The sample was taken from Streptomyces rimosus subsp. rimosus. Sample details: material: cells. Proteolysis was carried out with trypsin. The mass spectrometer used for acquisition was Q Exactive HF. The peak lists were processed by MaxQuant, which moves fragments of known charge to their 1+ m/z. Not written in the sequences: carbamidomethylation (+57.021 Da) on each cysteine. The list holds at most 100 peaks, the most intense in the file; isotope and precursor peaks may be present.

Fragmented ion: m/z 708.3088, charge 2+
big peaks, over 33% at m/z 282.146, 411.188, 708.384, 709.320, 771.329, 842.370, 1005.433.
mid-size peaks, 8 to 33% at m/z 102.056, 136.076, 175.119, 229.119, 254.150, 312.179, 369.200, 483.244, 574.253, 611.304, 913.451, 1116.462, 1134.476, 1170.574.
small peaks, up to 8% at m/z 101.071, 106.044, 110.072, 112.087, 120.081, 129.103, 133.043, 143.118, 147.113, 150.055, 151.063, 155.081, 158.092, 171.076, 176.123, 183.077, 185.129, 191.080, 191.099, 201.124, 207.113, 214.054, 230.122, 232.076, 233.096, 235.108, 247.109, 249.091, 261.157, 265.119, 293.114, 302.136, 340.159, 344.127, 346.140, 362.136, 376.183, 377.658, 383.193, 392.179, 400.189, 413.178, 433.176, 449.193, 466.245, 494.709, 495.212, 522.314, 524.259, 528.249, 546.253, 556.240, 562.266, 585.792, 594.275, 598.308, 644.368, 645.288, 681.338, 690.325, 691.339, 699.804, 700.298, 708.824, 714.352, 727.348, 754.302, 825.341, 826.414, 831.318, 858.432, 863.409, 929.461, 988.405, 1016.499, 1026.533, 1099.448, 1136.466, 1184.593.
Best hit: (-17.03)-QAVEYACQNGHR
Estimated confidence: 0.99
Peak annotations: y7 at 842.370 | y8 at 1005.433 | y6 at 771.329 | b3 at 282.146 | b4 at 411.188 | a3 at 254.150 | y1 at 175.119 | y9 at 1134.476 | int(VE) at 229.119 | y5 at 611.304 | Imm-E at 102.056 | y9-H2O at 1116.462 | y4 at 483.244 | Imm-Y at 136.076 | y3 at 369.200 | b5 at 574.253 | y2 at 312.179 | b3-NH3 at 265.119 | y6-NH3 at 754.302 | Imm-H at 110.072 | int(YA-CO) at 207.113 | y7-NH3 at 825.341 | y5-NH3 at 594.275 | int(VEY) at 392.179 | y8-NH3 at 988.405 | a5 at 546.253 | a4 at 383.193 | int(VE) 13C at 230.122 | prec-NH3^2+ at 699.804 | b6 at 645.288 | int(YA) at 235.108 | Imm-C(cam) at 133.043 | int(EY) at 293.114 | b2 at 183.077 | int(VE-CO) at 201.124 | a2 at 155.081 | Imm-R-NH3 at 112.087 | y1-NH3 at 158.092 | y6-NH3^2+ at 377.658 | y7-NH3^2+ at 413.178 | Imm-Q at 101.071 | y1 13C at 176.123 | b5-H2O at 556.240 | int(AC) at 232.076 | y8-NH3^2+ at 494.709